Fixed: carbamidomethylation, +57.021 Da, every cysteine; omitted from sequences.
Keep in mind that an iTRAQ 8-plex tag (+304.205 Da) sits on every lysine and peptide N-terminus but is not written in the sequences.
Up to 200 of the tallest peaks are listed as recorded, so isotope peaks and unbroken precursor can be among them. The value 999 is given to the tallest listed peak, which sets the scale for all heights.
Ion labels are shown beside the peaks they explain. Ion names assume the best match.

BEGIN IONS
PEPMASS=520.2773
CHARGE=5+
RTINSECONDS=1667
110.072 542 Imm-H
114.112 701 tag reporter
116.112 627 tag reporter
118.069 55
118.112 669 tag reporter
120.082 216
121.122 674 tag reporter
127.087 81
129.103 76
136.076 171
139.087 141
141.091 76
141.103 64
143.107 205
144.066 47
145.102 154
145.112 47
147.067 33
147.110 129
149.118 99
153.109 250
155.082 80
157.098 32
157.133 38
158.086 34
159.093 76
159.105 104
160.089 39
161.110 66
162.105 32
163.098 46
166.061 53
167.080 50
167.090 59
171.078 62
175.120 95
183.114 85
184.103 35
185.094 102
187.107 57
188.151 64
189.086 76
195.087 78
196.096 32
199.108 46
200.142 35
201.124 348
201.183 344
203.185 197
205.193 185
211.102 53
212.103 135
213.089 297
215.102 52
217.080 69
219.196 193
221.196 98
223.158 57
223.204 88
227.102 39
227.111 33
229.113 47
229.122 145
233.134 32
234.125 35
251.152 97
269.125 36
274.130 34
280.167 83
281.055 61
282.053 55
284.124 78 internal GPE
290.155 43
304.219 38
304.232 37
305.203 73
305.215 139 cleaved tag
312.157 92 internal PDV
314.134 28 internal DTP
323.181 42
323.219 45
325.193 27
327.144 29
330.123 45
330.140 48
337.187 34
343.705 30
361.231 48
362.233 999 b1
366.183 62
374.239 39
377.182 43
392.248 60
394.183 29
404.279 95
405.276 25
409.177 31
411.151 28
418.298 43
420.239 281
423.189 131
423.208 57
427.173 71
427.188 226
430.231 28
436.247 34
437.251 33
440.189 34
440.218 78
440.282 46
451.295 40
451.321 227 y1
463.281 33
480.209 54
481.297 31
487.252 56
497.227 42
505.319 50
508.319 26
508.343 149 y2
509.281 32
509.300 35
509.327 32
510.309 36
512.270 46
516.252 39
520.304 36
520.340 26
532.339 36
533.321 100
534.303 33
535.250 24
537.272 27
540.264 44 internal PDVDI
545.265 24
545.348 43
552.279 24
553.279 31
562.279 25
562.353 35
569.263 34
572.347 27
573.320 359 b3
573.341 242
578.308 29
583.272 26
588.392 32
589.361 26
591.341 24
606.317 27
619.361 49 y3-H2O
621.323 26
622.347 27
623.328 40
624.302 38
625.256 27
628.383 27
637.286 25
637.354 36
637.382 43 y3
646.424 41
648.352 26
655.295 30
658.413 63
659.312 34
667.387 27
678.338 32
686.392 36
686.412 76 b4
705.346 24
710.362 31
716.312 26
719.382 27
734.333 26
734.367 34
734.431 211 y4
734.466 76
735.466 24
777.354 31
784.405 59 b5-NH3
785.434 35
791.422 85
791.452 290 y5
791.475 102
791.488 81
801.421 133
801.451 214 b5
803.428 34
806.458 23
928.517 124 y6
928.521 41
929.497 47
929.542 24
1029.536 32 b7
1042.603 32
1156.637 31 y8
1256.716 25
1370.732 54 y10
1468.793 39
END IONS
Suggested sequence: GPNLDIDTPDVDIHGPEGK
Estimated probability: 0.99
Alternative assignments: -
Formula: C99[13C]14H181N29[15N]2O38; Calculated monoisotopic mass: 2596.3594 Da; Mass error: -3.6 ppm; Backbone bonds with an ion: 13 of 18; Protein: AHNAK nucleoprotein (AHNAK, A0ABI8ARF9); Residues whose order the peaks leave open: P2-N3, I6-D7, T8-P9, D10-V11, D12-I13

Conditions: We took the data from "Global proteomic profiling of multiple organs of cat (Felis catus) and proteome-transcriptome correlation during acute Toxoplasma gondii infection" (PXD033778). Source species: Felis catus. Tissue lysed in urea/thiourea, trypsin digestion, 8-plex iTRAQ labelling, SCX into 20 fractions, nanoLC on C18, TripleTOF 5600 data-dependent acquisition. enzyme=trypsin. Data acquired on TripleTOF 5600.